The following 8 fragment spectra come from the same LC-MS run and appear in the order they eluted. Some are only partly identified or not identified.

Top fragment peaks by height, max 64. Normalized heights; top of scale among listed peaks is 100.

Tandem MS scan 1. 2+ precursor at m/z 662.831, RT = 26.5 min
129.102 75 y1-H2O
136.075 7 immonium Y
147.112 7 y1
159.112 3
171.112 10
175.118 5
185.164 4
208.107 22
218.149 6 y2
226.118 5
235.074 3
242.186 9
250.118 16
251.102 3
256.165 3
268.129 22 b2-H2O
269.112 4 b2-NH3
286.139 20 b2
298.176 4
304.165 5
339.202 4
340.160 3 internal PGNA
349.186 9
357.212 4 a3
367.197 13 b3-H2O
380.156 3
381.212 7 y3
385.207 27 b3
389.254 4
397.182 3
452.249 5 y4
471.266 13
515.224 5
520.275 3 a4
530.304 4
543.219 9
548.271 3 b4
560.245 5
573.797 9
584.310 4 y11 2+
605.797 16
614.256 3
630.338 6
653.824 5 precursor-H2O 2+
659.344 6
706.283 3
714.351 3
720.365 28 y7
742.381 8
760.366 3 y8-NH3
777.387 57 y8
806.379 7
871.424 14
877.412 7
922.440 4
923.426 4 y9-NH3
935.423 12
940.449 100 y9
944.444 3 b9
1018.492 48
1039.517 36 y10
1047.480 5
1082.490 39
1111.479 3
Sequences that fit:
1) [Acetyl]-DKVYGPGNAYAK [likely]

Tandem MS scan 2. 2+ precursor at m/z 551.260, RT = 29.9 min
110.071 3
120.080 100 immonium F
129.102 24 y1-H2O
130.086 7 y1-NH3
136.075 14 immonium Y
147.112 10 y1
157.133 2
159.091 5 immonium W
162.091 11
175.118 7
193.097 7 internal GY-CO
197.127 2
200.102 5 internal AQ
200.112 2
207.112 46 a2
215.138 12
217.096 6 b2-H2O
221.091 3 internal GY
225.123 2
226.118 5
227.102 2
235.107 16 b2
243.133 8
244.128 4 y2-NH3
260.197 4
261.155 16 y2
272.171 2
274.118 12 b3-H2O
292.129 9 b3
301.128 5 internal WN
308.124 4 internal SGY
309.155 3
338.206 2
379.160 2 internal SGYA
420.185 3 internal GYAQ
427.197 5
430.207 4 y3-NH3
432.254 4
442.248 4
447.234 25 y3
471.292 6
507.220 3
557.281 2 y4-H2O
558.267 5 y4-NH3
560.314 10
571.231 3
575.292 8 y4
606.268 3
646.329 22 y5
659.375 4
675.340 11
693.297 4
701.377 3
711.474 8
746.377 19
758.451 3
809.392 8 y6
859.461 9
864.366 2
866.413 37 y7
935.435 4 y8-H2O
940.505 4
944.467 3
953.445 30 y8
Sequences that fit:
1) FSGYAQWNK isolated at M+1 [near certain]
Mods: none
Formula: C52H69N13O14
Organism: Flavobacterium johnsoniae

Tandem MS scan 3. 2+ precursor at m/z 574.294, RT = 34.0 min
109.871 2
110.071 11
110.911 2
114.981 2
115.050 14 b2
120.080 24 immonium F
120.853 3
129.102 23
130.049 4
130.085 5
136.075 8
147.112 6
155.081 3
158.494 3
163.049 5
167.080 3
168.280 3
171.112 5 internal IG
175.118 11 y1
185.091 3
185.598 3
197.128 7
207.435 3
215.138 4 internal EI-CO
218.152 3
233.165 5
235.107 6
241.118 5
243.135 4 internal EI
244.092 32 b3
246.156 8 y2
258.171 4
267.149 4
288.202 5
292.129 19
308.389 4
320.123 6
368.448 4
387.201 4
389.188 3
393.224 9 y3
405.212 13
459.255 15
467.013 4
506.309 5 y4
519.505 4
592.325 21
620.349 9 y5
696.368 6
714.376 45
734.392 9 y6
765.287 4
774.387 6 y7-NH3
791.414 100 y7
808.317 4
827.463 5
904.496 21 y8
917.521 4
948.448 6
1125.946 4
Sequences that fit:
1) GGEIGNNLFAR [near certain]
Mods: none
Formula: C49H78N16O16
Organism: Flavobacterium johnsoniae
Termini: one end was not made by the enzyme

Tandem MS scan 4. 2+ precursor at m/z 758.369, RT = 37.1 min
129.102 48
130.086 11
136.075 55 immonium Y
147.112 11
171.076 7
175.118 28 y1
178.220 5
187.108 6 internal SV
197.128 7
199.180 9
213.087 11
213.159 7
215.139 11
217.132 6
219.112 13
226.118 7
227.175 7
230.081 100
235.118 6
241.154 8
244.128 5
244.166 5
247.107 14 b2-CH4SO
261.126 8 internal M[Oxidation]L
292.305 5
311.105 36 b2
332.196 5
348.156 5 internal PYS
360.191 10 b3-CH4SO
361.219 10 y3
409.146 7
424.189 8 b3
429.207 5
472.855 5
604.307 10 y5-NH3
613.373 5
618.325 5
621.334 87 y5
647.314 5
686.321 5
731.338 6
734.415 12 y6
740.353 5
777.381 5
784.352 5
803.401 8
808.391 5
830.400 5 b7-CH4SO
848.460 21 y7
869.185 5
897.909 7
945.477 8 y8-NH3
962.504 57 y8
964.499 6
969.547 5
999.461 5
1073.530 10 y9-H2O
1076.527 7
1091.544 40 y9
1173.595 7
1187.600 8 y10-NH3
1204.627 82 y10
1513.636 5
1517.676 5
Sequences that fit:
1) YM[Oxidation]LENNLPYSVR isolated at M+1 [near certain]
Mods: oxidation on M2
Formula: C67H103N17O21S
Organism: Flavobacterium johnsoniae

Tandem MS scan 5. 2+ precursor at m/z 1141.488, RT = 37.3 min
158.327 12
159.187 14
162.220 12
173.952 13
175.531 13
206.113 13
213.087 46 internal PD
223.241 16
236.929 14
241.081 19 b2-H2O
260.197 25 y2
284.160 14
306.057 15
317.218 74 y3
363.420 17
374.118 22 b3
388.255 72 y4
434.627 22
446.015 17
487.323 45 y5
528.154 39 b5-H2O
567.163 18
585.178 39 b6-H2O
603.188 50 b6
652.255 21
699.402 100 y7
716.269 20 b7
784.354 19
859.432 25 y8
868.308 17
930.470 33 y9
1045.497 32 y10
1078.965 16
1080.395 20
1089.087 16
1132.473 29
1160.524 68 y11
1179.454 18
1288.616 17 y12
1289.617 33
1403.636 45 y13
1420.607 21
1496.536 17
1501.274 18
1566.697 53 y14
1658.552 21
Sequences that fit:
1) [Acetyl]-DTDGDGIYDKDDAC[Carbamidomethyl]PDVAGLK [very likely]
Mods: acetylation on the N-terminus and carbamidomethylation on C14
Formula: C94H144N24O40S
Organism: Flavobacterium johnsoniae

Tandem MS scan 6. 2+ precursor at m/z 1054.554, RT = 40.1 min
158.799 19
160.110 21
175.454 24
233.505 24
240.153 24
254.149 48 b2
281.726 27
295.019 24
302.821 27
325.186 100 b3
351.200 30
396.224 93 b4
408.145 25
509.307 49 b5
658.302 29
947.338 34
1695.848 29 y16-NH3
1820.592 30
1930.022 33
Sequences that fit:
1) [Delta:H(2)C(2)]-LNAALADVQNAQQNSVVAQK [toss-up]

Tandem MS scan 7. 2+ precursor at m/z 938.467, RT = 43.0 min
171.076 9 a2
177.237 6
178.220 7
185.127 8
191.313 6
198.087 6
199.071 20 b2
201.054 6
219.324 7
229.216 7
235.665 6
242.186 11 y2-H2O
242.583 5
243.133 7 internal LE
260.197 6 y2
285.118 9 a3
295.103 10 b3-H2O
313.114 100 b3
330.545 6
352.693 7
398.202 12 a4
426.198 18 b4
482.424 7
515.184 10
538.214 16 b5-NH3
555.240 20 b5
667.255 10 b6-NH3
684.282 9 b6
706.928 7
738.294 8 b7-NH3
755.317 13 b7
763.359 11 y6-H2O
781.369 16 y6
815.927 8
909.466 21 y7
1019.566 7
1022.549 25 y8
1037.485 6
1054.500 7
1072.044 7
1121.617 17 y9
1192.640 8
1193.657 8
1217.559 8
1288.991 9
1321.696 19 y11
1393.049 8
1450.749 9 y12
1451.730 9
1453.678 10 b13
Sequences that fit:
1) [Delta:H(2)C(2)]-DGNLEEAVLKNEDYIK [very likely]
Mods: an acetaldehyde adduct on the N-terminus
Organism: Flavobacterium johnsoniae

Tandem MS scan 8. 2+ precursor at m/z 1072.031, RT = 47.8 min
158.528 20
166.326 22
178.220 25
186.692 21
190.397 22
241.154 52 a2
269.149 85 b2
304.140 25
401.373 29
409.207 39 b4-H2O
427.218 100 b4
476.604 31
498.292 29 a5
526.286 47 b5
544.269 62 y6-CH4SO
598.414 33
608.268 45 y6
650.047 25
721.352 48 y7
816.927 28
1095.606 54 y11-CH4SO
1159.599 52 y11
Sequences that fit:
1) [Delta:H(2)C(2)]-IETGVANTGDPVEIIGM[Oxidation]GAEK [toss-up]

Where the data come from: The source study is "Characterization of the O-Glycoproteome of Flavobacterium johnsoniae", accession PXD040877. Organism of origin: Flavobacterium johnsoniae UW101. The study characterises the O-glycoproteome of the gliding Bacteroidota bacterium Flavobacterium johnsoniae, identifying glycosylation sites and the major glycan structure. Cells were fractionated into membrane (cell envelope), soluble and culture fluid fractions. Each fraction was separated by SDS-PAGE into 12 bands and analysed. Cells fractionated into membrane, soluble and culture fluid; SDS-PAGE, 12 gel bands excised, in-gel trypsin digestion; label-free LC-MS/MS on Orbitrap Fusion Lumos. Recorded for this sample: strain: UW101; extract: SDS-PAGE gel bands, trypsin digest. The digest was prepared with trypsin. Instrument used: Orbitrap Fusion Lumos.